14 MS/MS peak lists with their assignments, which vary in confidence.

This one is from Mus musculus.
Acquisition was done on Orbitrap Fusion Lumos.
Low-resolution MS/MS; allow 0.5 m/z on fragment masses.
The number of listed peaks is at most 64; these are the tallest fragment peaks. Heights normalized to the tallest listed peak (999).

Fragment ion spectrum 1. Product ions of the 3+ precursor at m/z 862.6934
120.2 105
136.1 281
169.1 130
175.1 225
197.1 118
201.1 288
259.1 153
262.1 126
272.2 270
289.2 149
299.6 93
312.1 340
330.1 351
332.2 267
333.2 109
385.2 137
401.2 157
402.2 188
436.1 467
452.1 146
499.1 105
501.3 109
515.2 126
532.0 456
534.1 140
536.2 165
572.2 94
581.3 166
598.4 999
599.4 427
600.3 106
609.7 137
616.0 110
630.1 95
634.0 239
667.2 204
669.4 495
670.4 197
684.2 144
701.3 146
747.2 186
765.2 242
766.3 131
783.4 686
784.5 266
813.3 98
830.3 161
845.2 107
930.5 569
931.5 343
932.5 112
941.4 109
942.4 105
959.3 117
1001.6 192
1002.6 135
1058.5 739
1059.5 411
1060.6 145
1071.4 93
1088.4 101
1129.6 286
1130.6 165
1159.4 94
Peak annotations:
  175.1 y1 +R
  289.2 y2 +N
  402.2 y3 +I
  501.3 y4 +V
  598.4 y5 +P
  299.6 y5^2
  669.4 y6 +A
  783.4 y7 +N
  930.5 y8 +F
  1001.6 y9 +A
  1058.5 y10 +G
  1129.6 y11 +A
  630.1 y12^2 +E
  499.1 b4
  385.2 y3-NH3
  581.3 y5-NH3
  401.2 b4-H3PO4
  515.2 b5-H3PO4
  572.2 b6-H3PO4
  701.3 b7-H3PO4
  1088.4 b10-H3PO4
  1159.4 b11-H3PO4
  616.0 b12-H3PO4^2
  272.2 y2-NH3 or b3-H3PO4
  120.2 imm(F)
  599.4 y5 isotope
  670.4 y6 isotope
  784.5 y7 isotope
  931.5 y8 isotope
  1002.6 y9 isotope
  1059.5 y10 isotope
  1130.6 y11 isotope
Top hit: SDS(ph)ENGEEEEAAEAGAFNAPVINR (possible, 55%) or S(ph)DSENGEEEEAAEAGAFNAPVINR (possible, 45%)
Positional isomers that this scan does not fully resolve.

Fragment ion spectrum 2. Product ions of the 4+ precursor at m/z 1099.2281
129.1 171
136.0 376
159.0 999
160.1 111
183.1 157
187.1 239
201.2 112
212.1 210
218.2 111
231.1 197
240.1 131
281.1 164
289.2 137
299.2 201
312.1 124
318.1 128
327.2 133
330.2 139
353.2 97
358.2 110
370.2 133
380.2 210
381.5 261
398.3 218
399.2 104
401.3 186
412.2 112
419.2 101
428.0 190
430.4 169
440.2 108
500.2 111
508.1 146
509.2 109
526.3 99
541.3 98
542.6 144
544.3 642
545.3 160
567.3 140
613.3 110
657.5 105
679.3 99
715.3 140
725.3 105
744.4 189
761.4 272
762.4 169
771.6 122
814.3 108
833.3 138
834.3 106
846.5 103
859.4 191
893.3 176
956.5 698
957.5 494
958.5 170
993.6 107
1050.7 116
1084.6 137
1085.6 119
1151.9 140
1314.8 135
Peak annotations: none
Top hit: unassigned

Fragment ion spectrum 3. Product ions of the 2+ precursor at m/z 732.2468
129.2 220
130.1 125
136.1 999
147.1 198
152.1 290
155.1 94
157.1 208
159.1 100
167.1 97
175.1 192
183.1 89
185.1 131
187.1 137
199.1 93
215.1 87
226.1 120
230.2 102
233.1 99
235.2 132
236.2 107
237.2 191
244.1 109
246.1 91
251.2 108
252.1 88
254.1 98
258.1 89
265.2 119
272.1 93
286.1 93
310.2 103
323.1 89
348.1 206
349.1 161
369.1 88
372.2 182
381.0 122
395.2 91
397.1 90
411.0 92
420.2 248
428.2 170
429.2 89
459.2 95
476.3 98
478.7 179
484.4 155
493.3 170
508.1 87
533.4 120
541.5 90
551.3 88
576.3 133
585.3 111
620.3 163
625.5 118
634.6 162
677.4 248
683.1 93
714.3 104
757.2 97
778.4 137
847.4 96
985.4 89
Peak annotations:
  175.1 y1 +R
  349.1 y3 +SS
  420.2 y4 +A
  533.4 y5 +I
  620.3 y6 +S
  677.4 y7 +G
  778.4 y8 +T
  265.2 b2 +S(ph)P
  157.1 y1-H2O
  244.1 y2-H2O
  847.4 y9-H3PO4
  167.1 b2-H3PO4
  254.1 b3-H3PO4
Top hit: S(ph)PSS(ph)S(ph)TGSIASSR (possible, 55%) or SPS(ph)S(ph)S(ph)TGSIASSR (unlikely, 15%) or S(ph)PS(ph)SS(ph)TGSIASSR (unlikely, 10%) or S(ph)PSS(ph)ST(ph)GSIASSR (unlikely, 10%)
Positional isomers that this scan does not fully resolve.

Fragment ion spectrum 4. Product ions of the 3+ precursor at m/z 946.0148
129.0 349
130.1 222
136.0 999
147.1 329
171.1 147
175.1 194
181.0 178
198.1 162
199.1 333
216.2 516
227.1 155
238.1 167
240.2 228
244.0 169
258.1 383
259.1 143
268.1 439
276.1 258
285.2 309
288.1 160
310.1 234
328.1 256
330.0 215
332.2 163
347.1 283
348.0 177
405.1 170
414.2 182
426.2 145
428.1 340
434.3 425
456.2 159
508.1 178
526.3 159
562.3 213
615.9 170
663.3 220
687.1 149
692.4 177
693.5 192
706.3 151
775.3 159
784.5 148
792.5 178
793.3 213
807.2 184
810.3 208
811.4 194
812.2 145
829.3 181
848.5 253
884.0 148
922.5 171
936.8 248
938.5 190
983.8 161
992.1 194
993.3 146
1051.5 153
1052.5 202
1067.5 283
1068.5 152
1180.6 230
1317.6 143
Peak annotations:
  147.1 y1 +K
  276.1 y2 +E
  347.1 y3 +A
  434.3 y4 +S
  562.3 y5 +Q
  663.3 y6 +T
  332.2 y6^2
  810.3 y7 +F
  938.5 y8 +Q
  1067.5 y9 +E
  1180.6 y10 +L
  1317.6 y11 +H
  807.2 y13^2 +S(ph)E
  216.2 b2 +SQ
  129.0 y1-H2O
  198.1 b2-H2O
  199.1 b2-NH3
  285.2 b3-H3PO4
  414.2 b4-H3PO4
  1068.5 y9 isotope
Top hit: SQS(ph)EEQS(ph)EASS(ph)EHLEQFTQSAEK (unlikely, 30%) or SQS(ph)EEQSEAS(ph)S(ph)EHLEQFTQSAEK (unlikely, 20%) or SQSEEQS(ph)EAS(ph)S(ph)EHLEQFTQSAEK (unlikely, 20%) or SQS(ph)EEQS(ph)EAS(ph)SEHLEQFTQSAEK (unlikely, 20%)
Positional isomers that this scan does not fully resolve.

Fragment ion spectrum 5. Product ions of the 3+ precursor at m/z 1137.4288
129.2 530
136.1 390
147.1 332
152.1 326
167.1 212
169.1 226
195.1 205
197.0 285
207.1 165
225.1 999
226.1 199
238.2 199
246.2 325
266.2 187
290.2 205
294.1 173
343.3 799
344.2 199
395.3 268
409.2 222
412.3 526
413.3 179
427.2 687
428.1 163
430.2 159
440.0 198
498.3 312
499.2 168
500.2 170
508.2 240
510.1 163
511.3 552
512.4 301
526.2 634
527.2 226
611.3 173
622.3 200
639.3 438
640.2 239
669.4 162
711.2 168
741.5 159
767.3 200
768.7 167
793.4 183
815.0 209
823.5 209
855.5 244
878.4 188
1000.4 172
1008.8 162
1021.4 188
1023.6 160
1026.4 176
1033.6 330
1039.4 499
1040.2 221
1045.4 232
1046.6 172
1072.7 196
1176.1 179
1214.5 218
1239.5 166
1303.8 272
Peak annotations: none
Top hit: none found

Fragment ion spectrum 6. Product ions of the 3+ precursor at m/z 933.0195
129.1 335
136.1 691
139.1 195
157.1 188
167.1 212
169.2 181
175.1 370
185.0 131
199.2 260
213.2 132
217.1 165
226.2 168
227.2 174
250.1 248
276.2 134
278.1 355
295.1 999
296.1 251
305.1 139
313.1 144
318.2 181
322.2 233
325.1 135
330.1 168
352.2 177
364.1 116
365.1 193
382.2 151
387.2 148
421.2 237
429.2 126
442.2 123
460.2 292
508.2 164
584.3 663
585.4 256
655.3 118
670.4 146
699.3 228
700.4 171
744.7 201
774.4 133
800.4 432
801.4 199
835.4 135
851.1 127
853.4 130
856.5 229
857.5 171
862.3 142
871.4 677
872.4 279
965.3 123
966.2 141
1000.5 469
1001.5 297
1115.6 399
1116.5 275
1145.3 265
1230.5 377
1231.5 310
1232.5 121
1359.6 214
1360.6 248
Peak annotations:
  175.1 y1 +R
  322.2 y2 +F
  421.2 y3 +V
  584.3 y4 +Y
  699.3 y5 +D
  800.4 y6 +T
  871.4 y7 +A
  1000.5 y8 +E
  1115.6 y9 +D
  1230.5 y10 +D
  1359.6 y11 +E
  744.7 y12^2 +K
  185.0 b2 +SP
  313.1 b3 +Q
  305.1 y2-NH3
  853.4 y7-H2O
  167.1 b2-H2O
  295.1 b3-H2O
  352.2 b4-H2O
  655.3 b7-H2O
  429.2 a5
  136.1 imm(Y)
  585.4 y4 isotope
  801.4 y6 isotope
  872.4 y7 isotope
  1001.5 y8 isotope
  1116.5 y9 isotope
  1231.5 y10 isotope
Top hit: SPQGSSES(ph)TS(ph)SDKEDDEATDYVFR (unlikely, 10%) or SPQGSS(ph)ESTS(ph)SDKEDDEATDYVFR (unlikely, 10%) or SPQGSS(ph)ES(ph)TSSDKEDDEATDYVFR (unlikely, 10%) or SPQGSSES(ph)T(ph)SSDKEDDEATDYVFR (unlikely, 10%)
Positional isomers that this scan does not fully resolve.

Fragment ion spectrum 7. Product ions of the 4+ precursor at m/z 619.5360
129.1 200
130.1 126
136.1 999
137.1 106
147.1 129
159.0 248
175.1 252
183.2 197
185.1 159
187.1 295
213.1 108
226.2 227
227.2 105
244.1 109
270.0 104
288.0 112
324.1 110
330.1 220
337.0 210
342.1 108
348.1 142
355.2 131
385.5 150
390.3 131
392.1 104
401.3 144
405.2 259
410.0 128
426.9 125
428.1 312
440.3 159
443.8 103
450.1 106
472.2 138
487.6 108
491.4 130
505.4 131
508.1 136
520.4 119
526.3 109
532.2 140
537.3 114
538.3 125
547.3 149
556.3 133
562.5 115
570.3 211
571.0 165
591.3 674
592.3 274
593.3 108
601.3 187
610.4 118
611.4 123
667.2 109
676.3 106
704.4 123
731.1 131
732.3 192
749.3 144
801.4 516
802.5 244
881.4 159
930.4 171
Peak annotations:
  175.1 y1 +R
  405.2 y3 +VM
  591.3 y4 +W
  704.4 y5 +I
  801.4 y6 +P
  401.3 y6^2
  930.4 y7 +E
  749.3 y12^2
  538.3 b4
  440.3 b4-H3PO4
  537.3 b5-H3PO4
  881.4 b7-H3PO4
  547.3 b9-H3PO4^2
  187.1 a2
  136.1 imm(Y)
  159.0 imm(W)
  592.3 y4 isotope
  802.5 y6 isotope
Top hit: TIRS(ph)PYT(ph)PDEPKEPIWVMR (likely, 80%) or T(ph)IRSPYT(ph)PDEPKEPIWVMR (unlikely, 10%)
Positional isomers that this scan does not fully resolve.

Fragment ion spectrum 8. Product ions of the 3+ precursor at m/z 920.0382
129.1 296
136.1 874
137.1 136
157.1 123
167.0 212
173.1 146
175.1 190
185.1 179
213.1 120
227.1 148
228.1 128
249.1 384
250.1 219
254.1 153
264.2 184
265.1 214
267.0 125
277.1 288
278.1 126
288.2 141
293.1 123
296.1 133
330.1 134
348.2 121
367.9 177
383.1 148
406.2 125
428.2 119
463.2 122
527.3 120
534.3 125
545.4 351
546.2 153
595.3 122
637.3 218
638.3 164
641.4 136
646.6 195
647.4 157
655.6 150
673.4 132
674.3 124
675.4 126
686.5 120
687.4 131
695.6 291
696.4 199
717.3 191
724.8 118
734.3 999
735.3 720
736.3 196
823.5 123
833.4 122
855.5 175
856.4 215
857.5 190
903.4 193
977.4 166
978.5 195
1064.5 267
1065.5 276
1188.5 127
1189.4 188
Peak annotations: none
Top hit: unknown

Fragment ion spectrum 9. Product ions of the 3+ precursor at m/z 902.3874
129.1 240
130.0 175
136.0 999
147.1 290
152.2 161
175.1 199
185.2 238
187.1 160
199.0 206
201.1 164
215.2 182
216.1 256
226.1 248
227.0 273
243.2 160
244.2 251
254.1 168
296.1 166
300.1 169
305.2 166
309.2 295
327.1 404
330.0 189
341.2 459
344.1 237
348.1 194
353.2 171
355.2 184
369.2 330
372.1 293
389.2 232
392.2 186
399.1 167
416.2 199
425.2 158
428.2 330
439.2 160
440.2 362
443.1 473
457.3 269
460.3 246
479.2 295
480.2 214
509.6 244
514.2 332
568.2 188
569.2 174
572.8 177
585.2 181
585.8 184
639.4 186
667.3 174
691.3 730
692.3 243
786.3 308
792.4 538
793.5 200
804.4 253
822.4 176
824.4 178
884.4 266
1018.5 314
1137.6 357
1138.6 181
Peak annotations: none
Top hit: unknown

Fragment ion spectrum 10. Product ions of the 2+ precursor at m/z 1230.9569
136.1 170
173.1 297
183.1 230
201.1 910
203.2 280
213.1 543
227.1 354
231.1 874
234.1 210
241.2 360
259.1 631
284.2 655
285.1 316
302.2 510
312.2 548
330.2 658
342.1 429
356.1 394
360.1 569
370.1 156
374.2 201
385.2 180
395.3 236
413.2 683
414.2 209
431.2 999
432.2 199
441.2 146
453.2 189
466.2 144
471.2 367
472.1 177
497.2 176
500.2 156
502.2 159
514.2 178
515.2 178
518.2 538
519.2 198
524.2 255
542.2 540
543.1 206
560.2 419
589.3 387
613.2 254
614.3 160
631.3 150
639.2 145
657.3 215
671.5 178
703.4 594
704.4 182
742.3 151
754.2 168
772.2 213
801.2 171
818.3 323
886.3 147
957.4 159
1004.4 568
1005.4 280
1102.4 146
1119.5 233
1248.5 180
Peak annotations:
  234.1 y2 +SK
  801.2 y8
  1102.4 y11 +GED
  201.1 b2 +AE
  302.2 b3 +T
  431.2 b4 +E
  560.2 b5 +E
  631.3 b6 +A
  374.2 y4-H3PO4
  518.2 y6-H3PO4
  589.3 y7-H3PO4
  703.4 y8-H3PO4
  818.3 y9-H3PO4
  1004.4 y11-H3PO4
  1119.5 y12-H3PO4
  1248.5 y13-H3PO4
  183.1 b2-H2O
  284.2 b3-H2O
  413.2 b4-H2O
  542.2 b5-H2O
  613.2 b6-H2O
  742.3 b7-H2O
  173.1 a2
  414.2 b4-H2O isotope
  432.2 b4 isotope
  519.2 y6-H3PO4 isotope
  543.1 b5-H2O isotope
  704.4 y8-H3PO4 isotope
  1005.4 y11-H3PO4 isotope
Top hit: AETEEAEEPEEDGEDNASGS(ph)ASK (possible, 60%) or AETEEAEEPEEDGEDNASGSAS(ph)K (unlikely, 30%) or AETEEAEEPEEDGEDNAS(ph)GSASK (unlikely, 5%)
Positional isomers that this scan does not fully resolve.

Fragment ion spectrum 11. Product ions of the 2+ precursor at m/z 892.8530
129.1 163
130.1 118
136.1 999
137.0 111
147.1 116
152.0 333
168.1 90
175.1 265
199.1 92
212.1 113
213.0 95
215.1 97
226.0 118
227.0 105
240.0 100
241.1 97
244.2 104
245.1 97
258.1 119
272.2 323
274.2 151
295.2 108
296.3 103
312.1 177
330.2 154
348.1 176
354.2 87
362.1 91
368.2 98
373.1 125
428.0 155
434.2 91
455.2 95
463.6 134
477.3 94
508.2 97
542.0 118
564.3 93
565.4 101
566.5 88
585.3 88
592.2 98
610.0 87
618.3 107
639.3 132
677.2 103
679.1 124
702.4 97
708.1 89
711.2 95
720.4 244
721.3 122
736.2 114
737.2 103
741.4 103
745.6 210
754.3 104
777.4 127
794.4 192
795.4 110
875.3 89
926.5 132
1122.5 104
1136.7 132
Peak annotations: none
Top hit: unassigned

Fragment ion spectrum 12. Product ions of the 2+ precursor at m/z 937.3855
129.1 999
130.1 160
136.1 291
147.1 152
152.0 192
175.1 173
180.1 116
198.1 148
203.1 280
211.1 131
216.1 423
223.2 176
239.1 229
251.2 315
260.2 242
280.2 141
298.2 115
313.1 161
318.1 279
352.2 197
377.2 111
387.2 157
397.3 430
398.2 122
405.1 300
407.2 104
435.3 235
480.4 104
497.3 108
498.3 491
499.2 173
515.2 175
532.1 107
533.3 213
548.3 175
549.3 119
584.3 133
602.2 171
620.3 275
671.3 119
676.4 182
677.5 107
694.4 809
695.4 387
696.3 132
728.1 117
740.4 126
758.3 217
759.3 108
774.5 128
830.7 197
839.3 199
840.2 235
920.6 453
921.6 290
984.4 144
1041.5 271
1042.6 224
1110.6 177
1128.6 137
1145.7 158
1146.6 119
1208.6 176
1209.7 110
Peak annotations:
  147.1 y1 +K
  260.2 y2 +L
  397.3 y3 +H
  498.3 y4 +T
  694.4 y6 +PV
  920.6 y8 +PE
  671.3 y11^2 +SS(ph)S(ph)
  203.1 b2 +SD
  318.1 b3 +D
  405.1 b4 +S
  533.3 b5 +K
  620.3 b6 +S
  129.1 y1-H2O
  480.4 y4-H2O
  387.2 b4-H2O
  515.2 b5-H2O
  602.2 b6-H2O
  175.1 a2
  377.2 a4
  398.2 y3 isotope
  499.2 y4 isotope
  695.4 y6 isotope
  921.6 y8 isotope
Top hit: SDDSKSS(ph)S(ph)PEPVTHLK (likely, 70%) or SDDSKS(ph)SS(ph)PEPVTHLK (unlikely, 20%) or SDDSKS(ph)S(ph)SPEPVTHLK (unlikely, 5%)
Positional isomers that this scan does not fully resolve.

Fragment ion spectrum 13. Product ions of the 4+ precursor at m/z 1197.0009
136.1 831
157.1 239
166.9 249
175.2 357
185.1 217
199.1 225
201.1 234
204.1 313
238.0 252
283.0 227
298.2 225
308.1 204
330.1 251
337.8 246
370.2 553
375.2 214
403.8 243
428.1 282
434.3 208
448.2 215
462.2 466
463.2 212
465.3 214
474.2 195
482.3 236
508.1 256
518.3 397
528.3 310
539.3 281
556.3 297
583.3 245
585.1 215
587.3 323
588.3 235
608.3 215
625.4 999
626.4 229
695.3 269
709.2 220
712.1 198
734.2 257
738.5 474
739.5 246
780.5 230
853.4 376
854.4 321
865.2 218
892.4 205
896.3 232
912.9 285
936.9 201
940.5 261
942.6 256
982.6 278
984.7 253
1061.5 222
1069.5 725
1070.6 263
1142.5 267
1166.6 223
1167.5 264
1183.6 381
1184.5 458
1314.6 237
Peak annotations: none
Top hit: no reliable match

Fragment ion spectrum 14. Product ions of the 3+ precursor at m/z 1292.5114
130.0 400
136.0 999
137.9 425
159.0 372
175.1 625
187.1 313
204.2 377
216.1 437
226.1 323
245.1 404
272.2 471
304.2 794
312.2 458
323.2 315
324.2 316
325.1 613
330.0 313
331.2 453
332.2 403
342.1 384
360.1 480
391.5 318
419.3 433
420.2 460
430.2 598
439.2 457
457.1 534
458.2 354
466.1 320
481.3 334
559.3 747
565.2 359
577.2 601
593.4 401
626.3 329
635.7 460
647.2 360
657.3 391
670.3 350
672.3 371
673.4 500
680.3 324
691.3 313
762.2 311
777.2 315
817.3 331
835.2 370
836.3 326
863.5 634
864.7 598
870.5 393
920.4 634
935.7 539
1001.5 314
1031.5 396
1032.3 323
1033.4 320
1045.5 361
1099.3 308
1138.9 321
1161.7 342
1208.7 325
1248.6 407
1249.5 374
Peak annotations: none
Top hit: not identified